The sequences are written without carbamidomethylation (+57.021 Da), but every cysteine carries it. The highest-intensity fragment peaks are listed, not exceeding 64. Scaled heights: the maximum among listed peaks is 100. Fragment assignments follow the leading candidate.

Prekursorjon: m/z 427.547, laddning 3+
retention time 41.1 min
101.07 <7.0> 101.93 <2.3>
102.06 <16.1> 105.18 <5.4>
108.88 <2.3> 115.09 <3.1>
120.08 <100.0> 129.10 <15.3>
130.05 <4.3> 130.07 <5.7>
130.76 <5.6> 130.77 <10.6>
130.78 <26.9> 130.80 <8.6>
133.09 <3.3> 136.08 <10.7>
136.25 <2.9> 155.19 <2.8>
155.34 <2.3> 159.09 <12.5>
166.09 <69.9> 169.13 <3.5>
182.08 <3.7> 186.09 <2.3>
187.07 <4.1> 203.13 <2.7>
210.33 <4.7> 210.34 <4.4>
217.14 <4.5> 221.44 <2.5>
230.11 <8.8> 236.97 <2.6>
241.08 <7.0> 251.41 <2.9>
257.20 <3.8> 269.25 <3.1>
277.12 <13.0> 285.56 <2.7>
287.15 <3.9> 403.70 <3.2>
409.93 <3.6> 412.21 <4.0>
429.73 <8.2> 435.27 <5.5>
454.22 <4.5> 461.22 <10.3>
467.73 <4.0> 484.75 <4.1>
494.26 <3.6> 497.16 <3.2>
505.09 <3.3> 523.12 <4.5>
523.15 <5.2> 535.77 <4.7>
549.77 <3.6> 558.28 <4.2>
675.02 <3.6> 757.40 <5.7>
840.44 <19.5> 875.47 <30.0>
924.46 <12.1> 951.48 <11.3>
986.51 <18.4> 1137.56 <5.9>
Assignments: 166.09 is y1 | 257.20 is b2 | 129.10 is b2(2+) | 757.40 is b6 | 429.73 is b7(2+) | 986.51 is b8 | 558.28 is b9(2+) | 277.12 is y2-H2O | 840.44 is b7-H2O | 484.75 is b8-H2O(2+) | 549.77 is b9-NH3(2+) | 186.09 is int QG | 187.07 is int GE | 230.11 is int TQ | 101.07 is imm Q | 102.06 is imm E | 120.08 is imm F | 159.09 is imm W
Assignment: KKWQGETQEF, secure, 98%
Modifications: none
Share of listed intensity explained: 54%
Backbone bonds with an ion: 5 of 9
Organism: Homo sapiens
Neutral mass: 1279.619 Da

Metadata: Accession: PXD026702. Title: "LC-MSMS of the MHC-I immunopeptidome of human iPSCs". The sample was obtained from Homo sapiens. The spectra come from peptides that were not subjected to protease digestion. Instrument for these spectra: Q Exactive HF.